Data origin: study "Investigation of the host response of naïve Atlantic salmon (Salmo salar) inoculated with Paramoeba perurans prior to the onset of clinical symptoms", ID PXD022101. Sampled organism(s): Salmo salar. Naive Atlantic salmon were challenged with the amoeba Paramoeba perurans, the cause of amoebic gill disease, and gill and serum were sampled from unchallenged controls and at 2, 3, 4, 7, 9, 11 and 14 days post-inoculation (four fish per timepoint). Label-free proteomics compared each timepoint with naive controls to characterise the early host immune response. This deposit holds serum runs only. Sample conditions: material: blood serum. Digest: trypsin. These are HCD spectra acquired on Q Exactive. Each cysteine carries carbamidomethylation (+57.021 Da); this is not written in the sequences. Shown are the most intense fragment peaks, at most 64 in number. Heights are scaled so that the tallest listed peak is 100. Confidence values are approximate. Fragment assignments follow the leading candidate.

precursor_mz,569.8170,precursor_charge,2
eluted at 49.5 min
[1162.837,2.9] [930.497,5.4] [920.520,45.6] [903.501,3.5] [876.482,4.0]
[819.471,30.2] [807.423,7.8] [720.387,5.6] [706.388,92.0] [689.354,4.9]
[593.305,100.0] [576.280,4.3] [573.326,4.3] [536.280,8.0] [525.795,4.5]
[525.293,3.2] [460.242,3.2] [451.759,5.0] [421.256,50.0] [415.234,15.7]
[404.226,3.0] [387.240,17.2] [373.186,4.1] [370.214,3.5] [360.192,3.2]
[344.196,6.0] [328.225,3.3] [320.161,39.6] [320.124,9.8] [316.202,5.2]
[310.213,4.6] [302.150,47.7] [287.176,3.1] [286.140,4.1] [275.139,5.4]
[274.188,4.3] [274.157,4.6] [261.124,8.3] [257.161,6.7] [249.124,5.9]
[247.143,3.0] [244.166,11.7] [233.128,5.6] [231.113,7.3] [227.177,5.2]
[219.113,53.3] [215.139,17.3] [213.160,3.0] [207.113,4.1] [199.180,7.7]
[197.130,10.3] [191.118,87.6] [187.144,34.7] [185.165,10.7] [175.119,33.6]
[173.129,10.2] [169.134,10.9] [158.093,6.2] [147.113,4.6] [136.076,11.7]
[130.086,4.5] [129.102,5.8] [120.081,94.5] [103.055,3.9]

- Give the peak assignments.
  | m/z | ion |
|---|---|
| 175.119 | y1 |
| 274.188 | y2 |
| 421.256 | y3 |
| 536.280 | y4 |
| 593.305 | y5 |
| 706.388 | y6 |
| 819.471 | y7 |
| 920.520 | y8 |
| 219.113 | b2 |
| 320.161 | b3 |
| 158.093 | y1-NH3 |
| 257.161 | y2-NH3 |
| 404.226 | y3-NH3 |
| 576.280 | y5-NH3 |
| 903.501 | y8-NH3 |
| 451.759 | y8-H2O²⁺ |
| 525.293 | y9-H2O²⁺ |
| 302.150 | b3-H2O |
| 415.234 | b4-H2O |
| 191.118 | a2 |
| 187.144 | internal-TL-CO |
| 197.130 | internal-TL-H2O |
| 199.180 | internal-LL-CO |
| 215.139 | internal-TL |
| 227.177 | internal-LL |
| 231.113 | internal-FT-H2O |
| 247.143 | internal-FV |
| 249.124 | internal-FT |
| 286.140 | internal-LGD |
| 310.213 | internal-TLL-H2O |
| 320.124 | internal-GDF |
| 328.225 | internal-TLL |
| 120.081 | immonium F |

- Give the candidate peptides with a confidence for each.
  AFTLLGDFVR (firm)

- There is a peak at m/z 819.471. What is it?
  m/z 819.471 is due to y7, that is, the last 7 residues (LLGDFVR), charge 1+.